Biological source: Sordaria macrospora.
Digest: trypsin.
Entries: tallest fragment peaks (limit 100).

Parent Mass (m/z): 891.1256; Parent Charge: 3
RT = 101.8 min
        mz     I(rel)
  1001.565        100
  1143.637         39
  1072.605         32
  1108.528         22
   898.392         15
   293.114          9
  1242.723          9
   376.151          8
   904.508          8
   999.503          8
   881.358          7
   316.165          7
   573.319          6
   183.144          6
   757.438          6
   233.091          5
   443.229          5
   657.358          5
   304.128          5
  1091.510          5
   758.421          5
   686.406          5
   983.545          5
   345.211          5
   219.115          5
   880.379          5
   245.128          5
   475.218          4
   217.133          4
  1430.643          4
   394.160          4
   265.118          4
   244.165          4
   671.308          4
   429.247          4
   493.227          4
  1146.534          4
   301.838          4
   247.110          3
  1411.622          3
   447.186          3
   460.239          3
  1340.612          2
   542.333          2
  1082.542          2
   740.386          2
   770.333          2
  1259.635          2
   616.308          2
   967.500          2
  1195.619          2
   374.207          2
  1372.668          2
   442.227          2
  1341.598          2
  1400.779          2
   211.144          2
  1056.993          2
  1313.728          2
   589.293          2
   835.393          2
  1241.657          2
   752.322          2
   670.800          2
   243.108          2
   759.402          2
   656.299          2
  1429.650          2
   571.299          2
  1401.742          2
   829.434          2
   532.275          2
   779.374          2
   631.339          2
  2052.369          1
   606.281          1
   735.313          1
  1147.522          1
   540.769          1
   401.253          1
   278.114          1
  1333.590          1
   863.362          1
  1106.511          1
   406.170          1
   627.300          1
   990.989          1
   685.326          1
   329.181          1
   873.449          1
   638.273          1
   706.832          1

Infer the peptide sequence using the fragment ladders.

The neutral mass of the precursor (m/z 891.1256, 3+) is 2670.355 Da.

y ions: C-terminus first, starting mass water plus a proton (19.018):
y2 244.165: +225.147 = a gap that could be K + P
y3 345.211: +101.046 = T
y4 460.239: +115.028 = D
y5 573.319: +113.080 = L/I
y6 686.406: +113.087 = L/I
y7 757.438: +71.032 = A
y8 904.508: +147.070 = F
y9 1001.565: +97.057 = P
y10 1072.605: +71.040 = A
y11 1143.637: +71.032 = A
y12 1242.723: +99.086 = V
y14 1400.779: +158.056 = a gap that could be A + S, or G + T
Spacing between the final y ion and MH+: 1270.58 = a gap (residues unknown)

b series (read from the N-terminus; start 1.007, a proton):
b2 293.114: +292.107 = a gap that could be E + Y
b3 394.160: +101.046 = T
b4 493.227: +99.067 = V
b5 656.299: +163.072 = Y
b6 770.333: +114.034 = N
b7 898.392: +128.059 = Q
b9 1108.528: +210.136 = a gap that could be L/I + P
b ion 1429.650: +321.122 = a gap (residues unknown)

Between the cleavages of b 1108.528 and y 1400.779, by the precursor mass: 163.06 = Y

What the steps support is <292.107>TVYNQ<210.136>Y<158.056>VAAPFALLDT<225.147>; they leave the rest open. L stands for leucine or isoleucine, which have the same mass.

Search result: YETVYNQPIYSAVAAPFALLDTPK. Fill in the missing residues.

YE weighs 292.106, for the gap of 292.107.
PI weighs 210.137, for the gap of 210.136.
SA weighs 158.069, for the gap of 158.056.
PK weighs 225.148, for the gap of 225.147.
Whole peptide: calculated 2670.358 Da, measured 2670.355.

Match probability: 99%
Fragment matches:
int. PI: 211.14
int. PF-CO: 217.13
int. NQ: 243.11
y2+: 244.17
int. PF: 245.13
a2+: 265.12
int. YN: 278.11
b2+: 293.11
int. APF: 316.17
int. SAVA: 329.18
y3+: 345.21
int. PIY: 374.21
b3-H2O+: 376.15
b3+: 394.16
int. YNQ: 406.17
int. PFAL: 429.25
y4-H2O+: 442.23
y4+: 460.24
b4-H2O+: 475.22
b4+: 493.23
int. PIYSA: 532.28
int. PFALL: 542.33
y5+: 573.32
int. PIYSAV: 631.34
b5-H2O+: 638.27
b5+: 656.30
int. PFALLD: 657.36
y6+: 686.41
b6-H2O+: 752.32
y7+: 757.44
b6+: 770.33
b7-H2O+: 880.38
b7-NH3+: 881.36
b7+: 898.39
y8+: 904.51
y9-H2O+: 983.55
y9+: 1001.57
y10+: 1072.61
b9-NH3+: 1091.51
b9+: 1108.53
y11+: 1143.64
y12+: 1242.72
y13+: 1313.73
b11-H2O+: 1340.61
b11-NH3+: 1341.60
y14+: 1400.78
b12+: 1429.65